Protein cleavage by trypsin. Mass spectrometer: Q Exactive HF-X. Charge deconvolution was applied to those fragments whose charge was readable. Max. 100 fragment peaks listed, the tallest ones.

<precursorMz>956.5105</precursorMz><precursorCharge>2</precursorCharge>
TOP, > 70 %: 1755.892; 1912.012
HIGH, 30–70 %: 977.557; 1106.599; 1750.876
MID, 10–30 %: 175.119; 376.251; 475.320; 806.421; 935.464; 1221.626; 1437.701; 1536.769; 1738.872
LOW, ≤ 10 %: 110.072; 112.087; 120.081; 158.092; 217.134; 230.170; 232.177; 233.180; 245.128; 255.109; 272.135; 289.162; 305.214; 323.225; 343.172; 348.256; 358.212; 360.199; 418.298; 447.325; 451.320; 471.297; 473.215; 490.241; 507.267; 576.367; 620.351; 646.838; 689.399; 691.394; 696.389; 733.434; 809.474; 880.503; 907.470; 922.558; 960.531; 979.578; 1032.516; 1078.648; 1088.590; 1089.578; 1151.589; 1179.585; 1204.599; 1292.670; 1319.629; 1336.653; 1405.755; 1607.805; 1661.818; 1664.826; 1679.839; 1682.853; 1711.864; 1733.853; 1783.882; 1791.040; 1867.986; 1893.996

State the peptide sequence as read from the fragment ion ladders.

From precursor m/z 956.5105 and charge 2+, the neutral mass comes to 1911.006 Da.

Reading the y ions from the C-terminus, with water plus a proton (19.018) as the start:
y1 175.119: +156.101 = R
y2 289.162: +114.043 = N
y3 360.199: +71.037 = A
y4 507.267: +147.068 = F
y5 620.351: +113.084 = L/I
y6 733.434: +113.083 = L/I
y7 880.503: +147.069 = F
y8 977.557: +97.054 = P
y9 1106.599: +129.042 = E
y10 1221.626: +115.027 = D
y11 1336.653: +115.027 = D
y12 1437.701: +101.048 = T
y13 1536.769: +99.068 = V
What is left from the last y ion to MH+: 375.24 = A with the terminal +304.21

With a proton (1.007) as the starting point, the b ladder from the N-terminus reads:
b1 376.251: +375.244 = A with the terminal +304.21
b2 475.320: +99.069 = V
b3 576.367: +101.047 = T
b4 691.394: +115.027 = D
b5 806.421: +115.027 = D
b6 935.464: +129.043 = E
b7 1032.516: +97.052 = P
b8 1179.585: +147.069 = F
b9 1292.670: +113.085 = L/I
b10 1405.755: +113.085 = L/I

(tmtpro)-AVTDDEPFLIFANR matches; calculated mass 1911.006 Da. Caveat: nothing in these steps tells L from I.

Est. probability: 99%
Labelled peaks: R-NH3 immonium (112.087) | F immonium (120.081) | y1-NH3+ (158.092) | y1+ (175.119) | int PF-CO (217.134) | int PF (245.128) | y2-NH3+ (272.135) | y2+ (289.162) | intact tag (305.214) | y3-NH3+ (343.172) | a1+ (348.256) | int PFL (358.212) | y3+ (360.199) | b1+ (376.251) | a2+ (447.325) | int PFLI (471.297) | b2+ (475.320) | y4-NH3+ (490.241) | y4+ (507.267) | b3+ (576.367) | y5+ (620.351) | int PFLIFA (689.399) | b4+ (691.394) | y6+ (733.434) | b5+ (806.421) | y7+ (880.503) | a6+ (907.470) | b6+ (935.464) | y8-NH3+ (960.531) | y8+ (977.557) | b7+ (1032.516) | y9-H2O+ (1088.590) | y9-NH3+ (1089.578) | y9+ (1106.599) | a8+ (1151.589) | b8+ (1179.585) | y10-NH3+ (1204.599) | y10+ (1221.626) | b9+ (1292.670) | y11-NH3+ (1319.629) | y11+ (1336.653) | b10+ (1405.755) | y12+ (1437.701) | y13+ (1536.769) | precursor+ (1912.012)